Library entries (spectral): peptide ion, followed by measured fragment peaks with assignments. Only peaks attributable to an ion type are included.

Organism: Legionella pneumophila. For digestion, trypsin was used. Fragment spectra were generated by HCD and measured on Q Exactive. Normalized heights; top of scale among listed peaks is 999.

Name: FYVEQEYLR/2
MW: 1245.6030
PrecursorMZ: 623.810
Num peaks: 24
101.071 21 imm. Q
120.081 636 imm. F
136.076 630 imm. Y
175.119 170 y1
201.124 135 internal VE-CO
229.118 61 internal VE
230.114 25 internal EQ-CO
235.144 79 internal YV-CO
240.098 22 internal EQ-H2O
258.108 20 internal EQ
263.139 32 internal YV
283.144 999 a2
288.203 53 y2
311.139 486 b2
410.208 35 b3
451.267 88 y3
580.309 124 y4
690.357 19 y5-H2O
691.339 37 y5-NH3
708.368 309 y5
819.401 70 y6-H2O
837.411 570 y6
936.479 953 y7
1099.542 113 y8
Probability correct: 99%